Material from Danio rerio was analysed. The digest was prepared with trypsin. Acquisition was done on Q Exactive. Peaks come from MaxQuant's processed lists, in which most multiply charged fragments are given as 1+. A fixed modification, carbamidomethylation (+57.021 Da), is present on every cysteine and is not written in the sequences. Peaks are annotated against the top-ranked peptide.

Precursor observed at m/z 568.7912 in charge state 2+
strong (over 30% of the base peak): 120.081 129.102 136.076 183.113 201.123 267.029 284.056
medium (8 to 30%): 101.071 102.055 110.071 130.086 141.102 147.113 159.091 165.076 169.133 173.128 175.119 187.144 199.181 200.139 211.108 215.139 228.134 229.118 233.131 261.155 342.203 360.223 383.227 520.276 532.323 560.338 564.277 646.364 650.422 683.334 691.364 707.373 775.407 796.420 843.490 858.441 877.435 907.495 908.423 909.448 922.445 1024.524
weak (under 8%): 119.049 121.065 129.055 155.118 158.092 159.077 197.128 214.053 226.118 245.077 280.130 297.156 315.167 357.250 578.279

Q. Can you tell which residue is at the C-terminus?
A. Arginine, i.e. R.

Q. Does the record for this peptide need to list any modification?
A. Yes, oxidation on M3.

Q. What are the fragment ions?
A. imm(E) 102.055 | imm(F) 120.081 | y1-NH3 158.092 | y1 175.119 | a2 187.144 | b2-H2O 197.128 | b2 215.139 | y4 532.323 | y5 646.364 | y6 775.407 | y7-CH4SO 858.441 | y7 922.445

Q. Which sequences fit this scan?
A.
- ITM(+15.99)ENPLFR: near certain, 99%

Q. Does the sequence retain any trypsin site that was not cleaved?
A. There are none.

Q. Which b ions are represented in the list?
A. b2.

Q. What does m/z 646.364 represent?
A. m/z 646.364 is y5: the last 5 residues (NPLFR), charge 1+.

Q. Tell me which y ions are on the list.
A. y1, y4, y5, y6 and y7.